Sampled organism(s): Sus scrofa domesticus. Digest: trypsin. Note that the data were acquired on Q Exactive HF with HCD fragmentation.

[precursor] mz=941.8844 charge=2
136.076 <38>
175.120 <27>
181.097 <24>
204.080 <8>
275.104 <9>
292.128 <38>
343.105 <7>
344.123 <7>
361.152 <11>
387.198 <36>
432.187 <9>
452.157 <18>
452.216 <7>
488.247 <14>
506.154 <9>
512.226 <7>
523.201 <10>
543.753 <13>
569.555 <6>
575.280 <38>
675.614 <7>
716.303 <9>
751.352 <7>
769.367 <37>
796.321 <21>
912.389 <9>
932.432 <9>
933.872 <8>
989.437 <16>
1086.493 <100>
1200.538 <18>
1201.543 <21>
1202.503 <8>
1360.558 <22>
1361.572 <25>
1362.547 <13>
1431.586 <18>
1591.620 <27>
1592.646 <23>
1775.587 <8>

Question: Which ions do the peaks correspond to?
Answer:
mz,ion
175.120,y1
387.198,y3
488.247,y4
575.280,y5
769.367,y6
932.432,y7
989.437,y8
1086.493,y9
543.753,y9(2+)
1200.538,y10
1360.558,y11
1431.586,y12
716.303,y12(2+)
1591.620,y13
796.321,y13(2+)
292.128,b2
452.157,b3
523.201,b4
751.352,y6-H2O
275.104,b2-NH3
432.187,int(NPGY)
512.226,int(PGYH[Carbamidomethyl])
136.076,immonium Y
1201.543,y10 isotope
1361.572,y11 isotope

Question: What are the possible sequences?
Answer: {"YQC[Carbamidomethyl]AC[Carbamidomethyl]NPGYH[Carbamidomethyl]STPDR": "90%"}